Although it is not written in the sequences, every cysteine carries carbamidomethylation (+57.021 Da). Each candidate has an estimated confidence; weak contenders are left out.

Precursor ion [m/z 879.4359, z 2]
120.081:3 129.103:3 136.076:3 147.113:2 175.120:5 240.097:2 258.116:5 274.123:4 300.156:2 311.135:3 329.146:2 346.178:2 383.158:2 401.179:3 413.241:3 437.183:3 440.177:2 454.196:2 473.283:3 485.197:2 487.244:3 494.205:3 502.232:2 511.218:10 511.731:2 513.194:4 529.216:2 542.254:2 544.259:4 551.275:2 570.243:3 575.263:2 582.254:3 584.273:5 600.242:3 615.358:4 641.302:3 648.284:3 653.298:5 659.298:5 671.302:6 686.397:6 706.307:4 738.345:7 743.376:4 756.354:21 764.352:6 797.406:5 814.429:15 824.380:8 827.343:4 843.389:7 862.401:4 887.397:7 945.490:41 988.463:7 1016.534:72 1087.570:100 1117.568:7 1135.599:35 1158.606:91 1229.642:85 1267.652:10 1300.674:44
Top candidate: EAEQAAAAAMQAAAAAGVR - 0.95
Chemical formula: C71H120N24O26S; Error: +2.6 ppm; Cleavages seen: 10 of 18; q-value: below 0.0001; Protein: AP2 domain transcription factor AP2VIII-2 (BN1205_022535, V4Z6Q7); Residues: 1412-1430; Order not shown by the fragments: E1-Q4, M10-Q11, A15-V18
Identified fragments: 175.120 -> y1; 274.123 -> int. AAM; 311.135 -> int. AEQ-H2O; 329.146 -> int. AEQ; 440.177 -> b4-H2O; 473.283 -> y5; 511.218 -> b5-H2O; 582.254 -> b6-H2O; 615.358 -> y7; 653.298 -> b7-H2O; 671.302 -> b7; 686.397 -> y8; 945.490 -> y10; 1016.534 -> y11; 1087.570 -> y12; 1158.606 -> y13; 1229.642 -> y14; 1300.674 -> y15

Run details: Species listed for the study: Homo sapiens and Toxoplasma gondii RH. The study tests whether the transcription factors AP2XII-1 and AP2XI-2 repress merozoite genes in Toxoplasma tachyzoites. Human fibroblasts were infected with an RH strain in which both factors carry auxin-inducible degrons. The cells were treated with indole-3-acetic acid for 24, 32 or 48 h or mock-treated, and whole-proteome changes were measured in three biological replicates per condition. The sample: strain: RH AP2XII-1 mAID / AP2XI-2 mAID; material: infected human foreskin fibroblast cells; genotype: AP2XII-1 and AP2XI-2 conditional double knockdown (auxin-inducible degron); treatment: indole-3-acetic acid (AP2 depletion); time: 48 h; medium: DMEM with 10% fetal bovine serum. Protease used: trypsin. Instrument of acquisition: Q Exactive HF.